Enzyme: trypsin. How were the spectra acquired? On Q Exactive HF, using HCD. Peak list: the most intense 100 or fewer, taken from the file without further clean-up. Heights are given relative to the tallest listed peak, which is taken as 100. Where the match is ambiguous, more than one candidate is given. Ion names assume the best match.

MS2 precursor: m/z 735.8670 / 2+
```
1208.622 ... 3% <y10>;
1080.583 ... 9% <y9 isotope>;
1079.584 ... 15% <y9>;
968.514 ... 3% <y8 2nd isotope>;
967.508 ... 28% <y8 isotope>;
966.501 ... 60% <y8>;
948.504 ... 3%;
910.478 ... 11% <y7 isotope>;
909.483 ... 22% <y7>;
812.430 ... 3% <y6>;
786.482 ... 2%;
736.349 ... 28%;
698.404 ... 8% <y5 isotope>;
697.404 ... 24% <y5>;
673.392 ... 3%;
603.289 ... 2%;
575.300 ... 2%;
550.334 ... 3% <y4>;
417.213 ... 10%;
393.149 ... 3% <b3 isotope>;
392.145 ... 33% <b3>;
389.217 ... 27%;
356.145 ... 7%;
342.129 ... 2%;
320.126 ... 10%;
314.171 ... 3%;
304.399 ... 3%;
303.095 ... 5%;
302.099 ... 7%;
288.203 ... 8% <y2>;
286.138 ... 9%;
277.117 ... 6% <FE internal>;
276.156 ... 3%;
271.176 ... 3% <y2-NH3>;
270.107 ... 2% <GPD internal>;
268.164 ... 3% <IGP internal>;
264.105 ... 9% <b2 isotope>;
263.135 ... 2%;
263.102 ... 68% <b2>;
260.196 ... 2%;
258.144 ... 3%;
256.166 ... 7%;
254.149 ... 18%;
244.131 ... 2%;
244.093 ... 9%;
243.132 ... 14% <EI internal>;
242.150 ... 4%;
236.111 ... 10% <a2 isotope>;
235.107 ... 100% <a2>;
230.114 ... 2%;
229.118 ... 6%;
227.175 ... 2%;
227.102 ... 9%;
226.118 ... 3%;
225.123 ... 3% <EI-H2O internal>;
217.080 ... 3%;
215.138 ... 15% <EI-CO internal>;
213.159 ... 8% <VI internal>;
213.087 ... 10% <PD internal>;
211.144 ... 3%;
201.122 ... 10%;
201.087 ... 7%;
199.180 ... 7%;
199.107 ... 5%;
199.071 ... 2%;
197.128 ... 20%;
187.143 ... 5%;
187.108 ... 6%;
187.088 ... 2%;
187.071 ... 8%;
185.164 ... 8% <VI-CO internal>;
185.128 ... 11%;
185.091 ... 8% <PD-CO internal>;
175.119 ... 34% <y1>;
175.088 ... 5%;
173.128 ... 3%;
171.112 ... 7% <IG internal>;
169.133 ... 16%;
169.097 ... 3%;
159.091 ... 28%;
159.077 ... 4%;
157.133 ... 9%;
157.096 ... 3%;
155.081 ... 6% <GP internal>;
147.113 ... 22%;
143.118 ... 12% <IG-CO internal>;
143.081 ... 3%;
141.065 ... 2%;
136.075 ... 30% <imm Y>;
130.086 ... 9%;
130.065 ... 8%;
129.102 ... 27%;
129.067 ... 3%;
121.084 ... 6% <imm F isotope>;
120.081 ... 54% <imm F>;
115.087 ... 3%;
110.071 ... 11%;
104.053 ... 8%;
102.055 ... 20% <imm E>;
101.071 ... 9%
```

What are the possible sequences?
DFEIGPDFYVIR
Assignment confidence: very high

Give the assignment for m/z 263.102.
The peak at m/z 263.102 is assigned to b2, which represents the first 2 residues (DF), charge 1+.

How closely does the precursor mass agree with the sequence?
Compared with the calculated m/z (735.8668), the error amounts to +0.2 ppm.